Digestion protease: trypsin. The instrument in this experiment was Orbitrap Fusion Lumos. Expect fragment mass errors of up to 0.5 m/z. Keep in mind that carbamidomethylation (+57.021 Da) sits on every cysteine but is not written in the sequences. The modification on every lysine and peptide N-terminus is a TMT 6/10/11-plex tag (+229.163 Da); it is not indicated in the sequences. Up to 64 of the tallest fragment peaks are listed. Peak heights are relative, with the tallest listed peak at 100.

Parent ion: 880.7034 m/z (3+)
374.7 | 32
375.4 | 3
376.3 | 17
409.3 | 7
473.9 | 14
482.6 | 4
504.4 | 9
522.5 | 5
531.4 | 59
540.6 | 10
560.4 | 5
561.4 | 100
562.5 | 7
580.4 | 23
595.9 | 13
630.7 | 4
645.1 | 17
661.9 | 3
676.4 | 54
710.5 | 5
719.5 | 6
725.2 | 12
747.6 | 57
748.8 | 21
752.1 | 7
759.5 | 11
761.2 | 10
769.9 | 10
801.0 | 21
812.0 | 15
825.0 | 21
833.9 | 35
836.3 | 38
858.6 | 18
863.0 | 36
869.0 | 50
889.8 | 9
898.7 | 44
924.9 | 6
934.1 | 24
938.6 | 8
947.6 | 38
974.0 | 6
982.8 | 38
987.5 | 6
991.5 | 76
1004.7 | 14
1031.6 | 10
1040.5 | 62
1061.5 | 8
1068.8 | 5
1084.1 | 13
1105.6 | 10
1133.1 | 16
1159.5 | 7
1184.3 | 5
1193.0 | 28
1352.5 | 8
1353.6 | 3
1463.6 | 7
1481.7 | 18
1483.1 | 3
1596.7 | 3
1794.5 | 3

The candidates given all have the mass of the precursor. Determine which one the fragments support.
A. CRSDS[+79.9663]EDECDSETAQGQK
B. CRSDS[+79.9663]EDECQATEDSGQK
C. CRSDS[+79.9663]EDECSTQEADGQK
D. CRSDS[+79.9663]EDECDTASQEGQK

Option C.

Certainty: high, 90%
Other contenders: CRS[+79.9663]DSEDECSTQEADGQK, very low, 10%
Peak labels for the leading candidate:
374.7,b4²⁺
376.3,y1
409.3,b5-H3PO4²⁺
473.9,b6-H3PO4²⁺
504.4,y2
531.4,b7-H3PO4²⁺
561.4,y3
562.5,y3 isotope
580.4,b7²⁺
595.9,b8-H3PO4²⁺
645.1,b8²⁺
676.4,y4
719.5,b10-H3PO4²⁺
725.2,b9²⁺
747.6,y5
748.8,y5 isotope
759.5,b10-H2O²⁺
769.9,b11-H3PO4²⁺
833.9,b12-H3PO4²⁺
858.6,y6-H2O
898.7,b13-H3PO4²⁺
934.1,b14-H3PO4²⁺
974.0,b14-H2O²⁺
982.8,b14²⁺
987.5,y7-NH3
991.5,b15-H3PO4²⁺
1004.7,y7 or y15²⁺
1031.6,b15-H2O²⁺
1040.5,b15²⁺
1061.5,b7-H3PO4
1068.8,b16²⁺
1084.1,b17-H3PO4²⁺
1105.6,y8
1133.1,b17²⁺
1159.5,b7
1352.5,y10
1353.6,y10 isotope
1481.7,y11
1596.7,y12